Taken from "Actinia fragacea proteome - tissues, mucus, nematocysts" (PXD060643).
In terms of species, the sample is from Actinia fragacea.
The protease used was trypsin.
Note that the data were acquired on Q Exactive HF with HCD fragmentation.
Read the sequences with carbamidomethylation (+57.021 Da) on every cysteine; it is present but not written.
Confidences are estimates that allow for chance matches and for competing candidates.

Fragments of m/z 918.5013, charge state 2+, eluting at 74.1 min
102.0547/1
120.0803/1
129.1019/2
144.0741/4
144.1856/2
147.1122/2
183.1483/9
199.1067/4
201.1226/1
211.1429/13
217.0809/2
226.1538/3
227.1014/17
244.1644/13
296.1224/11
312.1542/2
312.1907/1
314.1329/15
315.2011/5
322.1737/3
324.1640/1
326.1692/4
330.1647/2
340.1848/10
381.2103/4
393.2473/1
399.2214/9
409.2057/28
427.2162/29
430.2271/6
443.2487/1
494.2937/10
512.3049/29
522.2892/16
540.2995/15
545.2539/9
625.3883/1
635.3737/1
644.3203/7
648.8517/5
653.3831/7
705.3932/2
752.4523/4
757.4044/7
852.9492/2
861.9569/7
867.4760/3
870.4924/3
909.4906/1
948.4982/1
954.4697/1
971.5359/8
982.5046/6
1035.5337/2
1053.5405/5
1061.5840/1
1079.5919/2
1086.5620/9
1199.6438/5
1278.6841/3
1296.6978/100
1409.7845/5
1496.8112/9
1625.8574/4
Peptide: LPESLPLDTLLVDDAPK, 0.99
Error: -2.6 ppm
Bonds covered: 16 of 16
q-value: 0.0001
Measured neutral mass: 1834.988 Da
Termini: one end was not made by the enzyme
Residues whose order the peaks leave open: none
Fragment assignments: 102.0547 (E immonium), 129.1019 (y1-H2O), 147.1122 (y1), 183.1483 (a2), 199.1067 (internal PE-CO), 201.1226 (internal SL), 211.1429 (b2), 217.0809 (internal ES), 226.1538 (y2-H2O), 227.1014 (internal PE), 244.1644 (y2), 296.1224 (internal PES-H2O), 312.1542 (internal ESL-H2O), 312.1907 (a3), 314.1329 (internal PES), 315.2011 (y3), 322.1737 (b3-H2O), 326.1692 (internal PLD), 330.1647 (internal ESL), 340.1848 (b3), 399.2214 (a4), 409.2057 (b4-H2O), 427.2162 (b4), 430.2271 (y4), 443.2487 (internal LDTL), 512.3049 (a5), 522.2892 (b5-H2O), 540.2995 (b5), 545.2539 (y5), 644.3203 (y6), 648.8517 (y12^2+), 653.3831 (internal PLDTLL), 705.3932 (y13^2+), 757.4044 (y7), 852.9492 (y16-H2O^2+), 861.9569 (y16^2+), 870.4924 (y8), 909.4906 (precursor-H2O^2+), 948.4982 (b9-H2O), 971.5359 (y9), 1061.5840 (b10-H2O), 1079.5919 (b10), 1086.5620 (y10), 1199.6438 (y11), 1278.6841 (y12-H2O), 1296.6978 (y12), 1409.7845 (y13), 1496.8112 (y14), 1625.8574 (y15)